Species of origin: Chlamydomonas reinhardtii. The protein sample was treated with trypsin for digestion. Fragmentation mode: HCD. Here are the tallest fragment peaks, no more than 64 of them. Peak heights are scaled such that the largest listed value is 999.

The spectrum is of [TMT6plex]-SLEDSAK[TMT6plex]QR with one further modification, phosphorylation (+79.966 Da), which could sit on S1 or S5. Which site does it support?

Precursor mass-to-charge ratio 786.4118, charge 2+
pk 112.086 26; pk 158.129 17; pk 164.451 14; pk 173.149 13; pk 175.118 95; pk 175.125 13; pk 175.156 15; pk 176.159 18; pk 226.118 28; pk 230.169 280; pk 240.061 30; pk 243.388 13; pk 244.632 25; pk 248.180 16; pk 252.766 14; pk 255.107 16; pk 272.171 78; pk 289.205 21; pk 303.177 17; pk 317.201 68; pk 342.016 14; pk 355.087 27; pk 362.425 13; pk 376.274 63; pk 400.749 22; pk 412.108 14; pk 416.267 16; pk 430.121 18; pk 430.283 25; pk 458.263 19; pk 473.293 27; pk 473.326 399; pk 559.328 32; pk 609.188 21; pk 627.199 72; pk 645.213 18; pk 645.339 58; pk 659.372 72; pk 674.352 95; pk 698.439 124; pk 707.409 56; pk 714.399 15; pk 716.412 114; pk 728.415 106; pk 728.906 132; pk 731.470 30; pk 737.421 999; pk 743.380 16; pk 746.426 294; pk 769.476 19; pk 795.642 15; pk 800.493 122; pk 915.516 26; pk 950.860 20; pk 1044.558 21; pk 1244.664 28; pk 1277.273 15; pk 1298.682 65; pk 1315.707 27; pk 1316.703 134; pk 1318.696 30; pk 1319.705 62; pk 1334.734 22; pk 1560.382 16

[TMT6plex]-SLEDS[Phospho]AK[TMT6plex]QR, with S5 as the site. The signal assigned to b1 at 317.201, b3 at 559.328 and b4 at 674.352 is compatible with S5 and not with S1.

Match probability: 0.99
Ions assigned: [(175.118, "y1"), (303.177, "y2"), (731.470, "y4"), (317.201, "b1"), (430.283, "b2"), (559.328, "b3"), (674.352, "b4"), (800.493, "y5-H3PO4"), (400.749, "y5-H3PO4 2+"), (915.516, "y6-H3PO4"), (458.263, "y6-H3PO4 2+"), (1044.558, "y7-H3PO4"), (743.380, "b5-H3PO4"), (289.205, "a1"), (737.421, "precursor-H3PO4 2+"), (112.086, "imm R-NH3"), (230.169, "cleaved tag")]